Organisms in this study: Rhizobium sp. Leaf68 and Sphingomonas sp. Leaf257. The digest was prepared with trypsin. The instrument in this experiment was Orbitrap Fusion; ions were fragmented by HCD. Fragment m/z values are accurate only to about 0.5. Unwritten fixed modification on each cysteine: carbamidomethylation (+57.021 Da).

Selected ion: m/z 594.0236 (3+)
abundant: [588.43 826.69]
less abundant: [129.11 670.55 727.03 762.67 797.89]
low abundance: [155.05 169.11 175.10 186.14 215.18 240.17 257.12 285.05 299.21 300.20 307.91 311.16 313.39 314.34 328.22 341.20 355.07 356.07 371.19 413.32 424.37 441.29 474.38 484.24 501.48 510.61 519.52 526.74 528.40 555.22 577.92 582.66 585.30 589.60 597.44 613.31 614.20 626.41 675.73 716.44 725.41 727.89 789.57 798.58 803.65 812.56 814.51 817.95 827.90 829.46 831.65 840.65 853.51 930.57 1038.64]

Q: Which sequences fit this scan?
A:
1. KGAALNAVQIAELLGRR (prob. 0.99)

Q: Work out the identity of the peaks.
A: 129.11 -> b3^2; 169.11 -> b2-NH3; 175.10 -> y1; 240.17 -> b3-NH3; 307.91 -> y5^2; 328.22 -> b4; 441.29 -> b5; 577.92 -> y10^2; 588.43 -> prec-H2O^3; 613.31 -> y11^2; 626.41 -> b7; 670.55 -> y12^2; 716.44 -> b15-H2O^2; 727.03 -> y13^2; 762.67 -> y14^2; 797.89 -> y15^2; 803.65 -> b16^2; 826.69 -> y16^2; 853.51 -> b9

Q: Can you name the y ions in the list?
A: y1, y5, y10, y11, y12, y13, y14, y15 and y16.